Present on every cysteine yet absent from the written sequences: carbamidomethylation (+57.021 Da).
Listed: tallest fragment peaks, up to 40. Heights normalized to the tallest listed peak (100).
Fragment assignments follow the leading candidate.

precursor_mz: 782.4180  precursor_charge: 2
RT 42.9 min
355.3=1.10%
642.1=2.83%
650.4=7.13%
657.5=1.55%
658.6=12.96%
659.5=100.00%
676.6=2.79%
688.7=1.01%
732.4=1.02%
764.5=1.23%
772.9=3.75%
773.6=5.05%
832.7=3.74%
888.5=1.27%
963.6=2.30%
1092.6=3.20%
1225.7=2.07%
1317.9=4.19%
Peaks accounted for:
- y6, 676.6
- y8, 832.7
- y9, 963.6
- y10, 1092.6
- y12, 1317.9
- y12++, 659.5
- b6, 732.4
- b8, 888.5
- b11, 1225.7
- y6-H2O, 658.6
- y12-H2O++, 650.4
- precursor-H2O++, 773.6
Hits:
  FVPQEMGVHTVSVK(+6) | 0.90
Modifications: a heavy SILAC label on K14
Calculated mass: 1562.8222 Da
Precursor mass error: -0.5 ppm
Explained intensity: 93%
Bond coverage: 6 of 13
Organism: Mus musculus
Neutral mass: 1562.821 Da
Stretches of unproven order: F1-V2, P3-Q4, G7-V8, H9-V11, S12-K14

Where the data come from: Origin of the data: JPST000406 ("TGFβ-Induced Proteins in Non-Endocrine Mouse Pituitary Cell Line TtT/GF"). The sample derives from Mus musculus. Sample conditions: strain: TtT/GF; material: cultured cells; silac mix: vehicle (light) and SB431542 TGFβ receptor I inhibitor (heavy); fraction: fraction 22. Digestion of the proteins employed trypsin. The data come from LTQ Orbitrap. Low-resolution MS/MS; allow 0.5 m/z on fragment masses.